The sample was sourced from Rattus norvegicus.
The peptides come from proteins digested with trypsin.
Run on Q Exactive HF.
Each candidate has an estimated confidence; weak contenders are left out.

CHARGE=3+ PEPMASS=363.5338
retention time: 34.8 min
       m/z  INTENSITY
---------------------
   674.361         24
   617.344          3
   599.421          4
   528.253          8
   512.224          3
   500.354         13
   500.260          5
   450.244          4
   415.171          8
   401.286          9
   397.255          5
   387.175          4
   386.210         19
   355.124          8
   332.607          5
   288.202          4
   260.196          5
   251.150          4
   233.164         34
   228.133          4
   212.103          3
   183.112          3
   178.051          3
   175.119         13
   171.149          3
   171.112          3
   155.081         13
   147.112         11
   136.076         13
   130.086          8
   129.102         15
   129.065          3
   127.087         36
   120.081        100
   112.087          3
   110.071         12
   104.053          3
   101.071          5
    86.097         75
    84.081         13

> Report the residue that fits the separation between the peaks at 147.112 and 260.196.
They sit 113.084 apart, and that matches leucine or isoleucine (L/I) (residue mass 113.084).

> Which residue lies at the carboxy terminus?
Lysine, written K.

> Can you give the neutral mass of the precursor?
M = (m/z − 1.00728) × 3 = 1087.580 Da.

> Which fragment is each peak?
{"y1 +K": 147.112, "y2 +L": 260.196, "y3 +H": 397.255, "y5 +GY": 617.344, "y6 +G": 674.361, "y7++ +P": 386.210, "y1-H2O": 129.102, "y1-NH3": 130.086, "a2": 233.164, "int GP-CO": 127.087, "int GP": 155.081, "int IG": 171.112, "int GPG": 212.103, "int HL": 251.150, "int GGYH": 415.171, "int PGGYH": 512.224, "immonium K-NH3": 84.081, "immonium L/I": 86.097, "immonium H": 110.071, "immonium F": 120.081, "immonium Y": 136.076}

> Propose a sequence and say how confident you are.
1. FIGPGGYHLK: confident
Probable co-eluting peptide: GAVVILR, 2+, precursor 364.25. Ions: b2 129.065, y1 175.119, b3 228.133, y2 288.202, y3 401.286, y4 500.354, y5 599.421